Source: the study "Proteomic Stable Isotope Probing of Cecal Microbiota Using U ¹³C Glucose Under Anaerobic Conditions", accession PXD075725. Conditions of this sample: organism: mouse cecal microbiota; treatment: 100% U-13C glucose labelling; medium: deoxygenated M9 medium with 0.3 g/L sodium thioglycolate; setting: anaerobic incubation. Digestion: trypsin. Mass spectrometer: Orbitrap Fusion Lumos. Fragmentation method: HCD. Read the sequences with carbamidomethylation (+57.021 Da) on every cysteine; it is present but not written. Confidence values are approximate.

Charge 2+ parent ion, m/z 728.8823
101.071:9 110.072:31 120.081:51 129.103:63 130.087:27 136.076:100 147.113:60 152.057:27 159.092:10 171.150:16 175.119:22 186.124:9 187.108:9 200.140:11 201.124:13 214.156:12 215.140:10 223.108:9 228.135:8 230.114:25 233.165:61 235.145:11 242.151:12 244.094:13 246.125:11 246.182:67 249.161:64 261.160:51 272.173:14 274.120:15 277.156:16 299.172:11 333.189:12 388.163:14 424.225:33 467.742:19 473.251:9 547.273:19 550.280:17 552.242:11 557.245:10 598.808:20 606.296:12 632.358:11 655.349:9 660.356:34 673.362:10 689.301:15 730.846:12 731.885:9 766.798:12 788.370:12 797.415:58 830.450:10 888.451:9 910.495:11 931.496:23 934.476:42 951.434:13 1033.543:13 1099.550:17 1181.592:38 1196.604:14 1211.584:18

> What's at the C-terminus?
Lysine, i.e. K.

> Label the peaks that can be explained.
- 147.113: y_1
- 246.182: y_2
- 547.273: y_5
- 934.476: y_8
- 467.742: y_8++
- 1033.543: y_9
- 1196.604: y_10
- 598.808: y_10++
- 655.349: y_11++
- 261.160: b_2
- 424.225: b_3
- 660.356: b_5
- 797.415: b_6
- 910.495: b_7
- 1211.584: b_10
- 606.296: b_10++
- 129.103: y_1-H2O
- 130.087: y_1-NH3
- 233.165: a_2
- 632.358: a_5
- 249.161: internal LY-CO
- 277.156: internal LY
- 110.072: imm. H
- 120.081: imm. F
- 136.076: imm. Y

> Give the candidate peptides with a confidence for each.
FLYVHHLGEDVK
Probability correct: 0.99
Alternatives: none in contention

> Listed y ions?
y1, y2, y5, y8, y9, y10 and y11.

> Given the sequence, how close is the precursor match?
Error -0.7 ppm vs. calculated m/z 728.8828.

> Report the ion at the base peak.
m/z 136.076 represents imm. Y, namely the immonium ion of tyrosine.